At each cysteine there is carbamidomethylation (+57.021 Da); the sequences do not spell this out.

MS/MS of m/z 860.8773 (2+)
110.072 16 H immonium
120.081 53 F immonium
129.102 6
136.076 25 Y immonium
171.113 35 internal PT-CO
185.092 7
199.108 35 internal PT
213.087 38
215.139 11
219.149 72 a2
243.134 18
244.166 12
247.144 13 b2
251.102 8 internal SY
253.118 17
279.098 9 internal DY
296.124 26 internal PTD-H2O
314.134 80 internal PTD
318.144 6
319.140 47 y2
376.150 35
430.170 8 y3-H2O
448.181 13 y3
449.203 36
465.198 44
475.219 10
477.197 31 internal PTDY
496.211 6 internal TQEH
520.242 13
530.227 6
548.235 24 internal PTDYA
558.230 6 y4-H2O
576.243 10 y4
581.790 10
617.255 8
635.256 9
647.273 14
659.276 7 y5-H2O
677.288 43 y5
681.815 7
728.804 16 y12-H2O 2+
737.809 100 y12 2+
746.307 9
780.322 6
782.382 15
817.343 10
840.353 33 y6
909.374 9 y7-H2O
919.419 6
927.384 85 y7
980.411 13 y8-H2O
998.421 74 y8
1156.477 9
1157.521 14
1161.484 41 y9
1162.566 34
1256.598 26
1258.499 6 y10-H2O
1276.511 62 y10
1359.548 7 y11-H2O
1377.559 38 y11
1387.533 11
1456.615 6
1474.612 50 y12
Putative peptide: FVPTDYASYTQEHY 99%
Monoisotopic mass: 1719.7417 Da | Error: -0.9 ppm | Protein match: Protein-lysine methyltransferase METTL21C (METTL21C, Q5VZV1) | Position in protein: 58-71 | Organism: Homo sapiens

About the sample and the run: The biological material was derived from Homo sapiens. Fragmentation was carried out by HCD.